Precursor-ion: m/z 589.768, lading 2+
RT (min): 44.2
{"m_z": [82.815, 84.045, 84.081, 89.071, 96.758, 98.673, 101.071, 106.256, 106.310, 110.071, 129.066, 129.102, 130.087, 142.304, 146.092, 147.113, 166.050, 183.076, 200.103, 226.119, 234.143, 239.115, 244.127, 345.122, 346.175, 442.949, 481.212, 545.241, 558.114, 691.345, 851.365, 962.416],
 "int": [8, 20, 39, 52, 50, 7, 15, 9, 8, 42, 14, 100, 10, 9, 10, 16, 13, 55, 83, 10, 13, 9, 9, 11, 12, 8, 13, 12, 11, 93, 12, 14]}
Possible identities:
1. AQQC[+57.0215]PSC[+57.0215]LSK	very strong
Calculated mass: 1177.5220 Da
Bonds covered: 5 of 9
Protein match: Non-structural maintenance of chromosomes element 1 homolog (TRIADDRAFT_57981, B3S2D3)
Position in protein: 173-182
Precursor neutral mass: 1177.521 Da
Labelled peaks:
Q-NH3 immonium: 84.05
K-NH3 immonium: 84.08
Q immonium: 101.07
y1-H2O: 129.10
y1-NH3: 130.09
y1: 147.11
b2-NH3: 183.08
b2: 200.10
y2: 234.14
internal C[+57.0215]PS: 345.12
y6++: 346.18
y8-H2O++: 481.21
y9-H2O++: 545.24
y6: 691.35
y7: 851.37
y8-NH3: 962.42

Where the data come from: Source species: Trichoplax sp. H2. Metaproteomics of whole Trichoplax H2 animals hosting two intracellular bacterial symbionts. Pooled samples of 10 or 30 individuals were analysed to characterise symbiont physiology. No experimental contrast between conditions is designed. Conditions of this sample: material: whole animals. The proteins underwent trypsin digestion. The fragmentation method was HCD, and the measurements were made on Q Exactive.